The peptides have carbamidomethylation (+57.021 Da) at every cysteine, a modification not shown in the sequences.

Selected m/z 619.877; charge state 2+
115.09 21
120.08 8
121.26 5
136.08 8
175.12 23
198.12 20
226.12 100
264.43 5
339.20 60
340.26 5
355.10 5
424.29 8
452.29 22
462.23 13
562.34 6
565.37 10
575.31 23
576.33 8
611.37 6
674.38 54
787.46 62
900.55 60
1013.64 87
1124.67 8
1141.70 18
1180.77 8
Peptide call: PQLLIVLTADR [very high, 99%]
PTMs: none | Elemental formula: C56H99N15O16 | Calculated mass: 1237.7394 Da | Explained intensity: 89% | Source protein: Collagen alpha-3(VI) chain (COL6A3, P12111) | Position in protein: 1133-1143 | Taxon: Homo sapiens | Precursor neutral mass: 1237.739 Da
Peak assignments:
ion	m/z
y1+	175.12
a2+	198.12
b2+	226.12
b3+	339.20
LLI internal	340.26
a4+	424.29
b4+	452.29
y4+	462.23
y10-H2O++	562.34
b5+	565.37
y5+	575.31
p-NH3++	611.37
y6+	674.38
y7+	787.46
y8+	900.55
y9+	1013.64
y10-NH3+	1124.67
y10+	1141.70

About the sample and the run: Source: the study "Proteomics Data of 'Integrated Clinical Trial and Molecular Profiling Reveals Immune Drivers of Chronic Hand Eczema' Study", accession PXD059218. Organism of origin: Homo sapiens. Recorded for this sample: material: skin. Peptides were produced with trypsin as the protease. The instrument was Orbitrap Exploris 480, and the fragmentation method was HCD.